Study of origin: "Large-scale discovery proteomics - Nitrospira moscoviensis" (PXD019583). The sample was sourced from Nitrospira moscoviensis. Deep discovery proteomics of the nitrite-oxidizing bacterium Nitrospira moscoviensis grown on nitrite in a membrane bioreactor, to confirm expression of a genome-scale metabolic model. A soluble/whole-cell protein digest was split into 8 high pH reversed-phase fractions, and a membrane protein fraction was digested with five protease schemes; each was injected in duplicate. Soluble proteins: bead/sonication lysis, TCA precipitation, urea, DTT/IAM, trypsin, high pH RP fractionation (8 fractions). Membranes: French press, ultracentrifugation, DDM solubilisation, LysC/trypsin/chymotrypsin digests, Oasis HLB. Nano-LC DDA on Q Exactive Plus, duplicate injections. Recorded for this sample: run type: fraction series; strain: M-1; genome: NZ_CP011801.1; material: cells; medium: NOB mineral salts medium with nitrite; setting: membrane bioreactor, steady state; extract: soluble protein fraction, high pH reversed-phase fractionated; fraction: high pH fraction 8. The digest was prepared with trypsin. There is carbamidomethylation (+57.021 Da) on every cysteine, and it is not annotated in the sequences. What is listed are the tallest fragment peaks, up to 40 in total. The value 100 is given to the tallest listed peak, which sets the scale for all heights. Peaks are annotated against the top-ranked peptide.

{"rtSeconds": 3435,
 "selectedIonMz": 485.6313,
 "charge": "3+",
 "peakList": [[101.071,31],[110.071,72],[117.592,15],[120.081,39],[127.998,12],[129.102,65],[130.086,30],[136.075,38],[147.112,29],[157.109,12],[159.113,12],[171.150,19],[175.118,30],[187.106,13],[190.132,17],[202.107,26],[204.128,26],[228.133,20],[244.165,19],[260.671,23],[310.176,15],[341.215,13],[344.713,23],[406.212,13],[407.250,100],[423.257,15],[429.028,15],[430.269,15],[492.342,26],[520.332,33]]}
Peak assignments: y1+ = 147.112 | y2+ = 310.176 | y3+ = 423.257 | b3+ = 407.250 | b3++ = 204.128 | b4+ = 520.332 | b4++ = 260.671 | y1-H2O+ = 129.102 | y1-NH3+ = 130.086 | b6-H2O++ = 344.713 | a4+ = 492.342 | int(VS-CO) = 159.113 | int(VS) = 187.106 | int(VQ) = 228.133 | int(VQL) = 341.215 | Imm-Q = 101.071 | Imm-H = 110.071 | Imm-Y = 136.075
Interpretation: RLHLVSVVQLYK
ID confidence: 0.90
Mods: none
Monoisotopic mass: 1453.8769 Da
Share of listed intensity explained: 72%
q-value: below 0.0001
Precursor neutral mass: 1453.872 Da
Order taken from the database: R1-H3, V5-Q9